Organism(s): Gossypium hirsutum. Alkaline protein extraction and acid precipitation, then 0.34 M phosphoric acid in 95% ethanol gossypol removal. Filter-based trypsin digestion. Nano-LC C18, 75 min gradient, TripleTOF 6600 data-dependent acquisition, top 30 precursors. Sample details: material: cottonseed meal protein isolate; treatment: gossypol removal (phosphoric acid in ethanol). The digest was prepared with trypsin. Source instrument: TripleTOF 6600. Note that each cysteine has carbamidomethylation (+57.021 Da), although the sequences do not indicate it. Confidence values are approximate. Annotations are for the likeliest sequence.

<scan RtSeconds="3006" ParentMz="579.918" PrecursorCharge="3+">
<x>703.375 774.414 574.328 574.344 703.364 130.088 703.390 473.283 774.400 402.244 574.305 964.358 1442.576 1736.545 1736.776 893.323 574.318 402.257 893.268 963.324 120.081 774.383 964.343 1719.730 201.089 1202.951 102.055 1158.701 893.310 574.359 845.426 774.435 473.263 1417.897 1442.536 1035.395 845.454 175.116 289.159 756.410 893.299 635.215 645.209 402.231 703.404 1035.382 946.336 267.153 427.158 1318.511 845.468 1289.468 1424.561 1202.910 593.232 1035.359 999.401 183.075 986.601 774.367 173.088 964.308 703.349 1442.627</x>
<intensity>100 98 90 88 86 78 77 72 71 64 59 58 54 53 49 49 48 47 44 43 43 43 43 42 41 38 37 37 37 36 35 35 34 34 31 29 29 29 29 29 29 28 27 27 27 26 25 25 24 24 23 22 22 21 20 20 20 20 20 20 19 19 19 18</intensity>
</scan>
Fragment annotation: 102.055 = imm(E), 130.088 = a1, 175.116 = y1, 289.159 = y2, 402.244 = y3, 473.283 = y4, 574.328 = y5, 703.375 = y6, 756.410 = y7-H2O, 774.414 = y7, 845.454 = y8, 893.299 = b7, 946.336 = b8-H2O, 964.343 = b8, 1035.382 = b9, 1318.511 = b12-H2O
Rank 1: (+28.03)-EAEDMCEAAETALNR
Confidence: highly likely
Alternative assignments: none
Modifications: dimethylation on the N-terminus
Molecular formula: C68H112N20O29S2
Monoisotopic mass: 1736.7345 Da
Intensity explained: 31%
Backbone bonds with an ion: 8 of 14
Protein match: 2S albumin seed storage protein (LOC107959765, A0A1U8PKJ6)
Taxon: Gossypium hirsutum